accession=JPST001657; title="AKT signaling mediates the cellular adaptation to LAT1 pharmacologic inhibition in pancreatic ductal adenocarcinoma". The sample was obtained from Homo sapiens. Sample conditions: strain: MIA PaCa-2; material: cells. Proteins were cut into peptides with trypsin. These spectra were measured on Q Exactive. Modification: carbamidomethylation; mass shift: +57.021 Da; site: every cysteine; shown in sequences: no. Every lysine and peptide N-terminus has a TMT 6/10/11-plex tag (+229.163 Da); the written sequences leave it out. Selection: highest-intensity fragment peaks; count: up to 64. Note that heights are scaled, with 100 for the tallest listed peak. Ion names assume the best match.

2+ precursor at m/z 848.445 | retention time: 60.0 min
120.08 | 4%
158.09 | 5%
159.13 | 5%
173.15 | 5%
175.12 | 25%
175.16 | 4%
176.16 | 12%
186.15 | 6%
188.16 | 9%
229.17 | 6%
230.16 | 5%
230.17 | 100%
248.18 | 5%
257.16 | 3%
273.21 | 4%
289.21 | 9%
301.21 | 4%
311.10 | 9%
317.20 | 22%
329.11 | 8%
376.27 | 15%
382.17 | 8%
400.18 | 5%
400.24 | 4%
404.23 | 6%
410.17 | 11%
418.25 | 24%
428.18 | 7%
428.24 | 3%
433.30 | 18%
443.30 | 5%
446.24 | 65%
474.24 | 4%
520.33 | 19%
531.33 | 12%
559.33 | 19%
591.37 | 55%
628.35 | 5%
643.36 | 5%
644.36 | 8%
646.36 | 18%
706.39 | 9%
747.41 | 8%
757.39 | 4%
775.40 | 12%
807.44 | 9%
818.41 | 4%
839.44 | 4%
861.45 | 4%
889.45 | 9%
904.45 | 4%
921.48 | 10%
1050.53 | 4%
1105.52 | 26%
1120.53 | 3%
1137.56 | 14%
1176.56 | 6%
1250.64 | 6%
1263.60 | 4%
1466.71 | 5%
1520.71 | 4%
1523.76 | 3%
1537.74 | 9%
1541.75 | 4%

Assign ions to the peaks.
y1: 376.27
y2: 433.30
y3: 520.33
y4: 591.37
y5: 706.39
y6: 807.44
y6^2: 404.23
y7: 921.48
y8: 1050.53
y9: 1137.56
y10: 1250.64
b1: 317.20
b2: 446.24
b3: 559.33
b4: 646.36
b5: 775.40
b6: 889.45
b8: 1105.52
b9: 1176.56
b10: 1263.60
y7-17: 904.45
y9-17: 1120.53
b2-18: 428.24
b4-18: 628.35
b5-18: 757.39
a1: 289.21
a2: 418.25
a3: 531.33
a5: 747.41
a6: 861.45
precursor-18^2: 839.44
whole tag: 230.17

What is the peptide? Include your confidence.
SEISENTDASGK
Confidence: 0.99

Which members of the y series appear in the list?
y1, y2, y3, y4, y5, y6, y7, y8, y9 and y10.

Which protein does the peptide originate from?
LIM domain and actin-binding protein 1 (LIMA1, Q9UHB6), residues 175 to 186.

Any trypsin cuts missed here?
None were missed.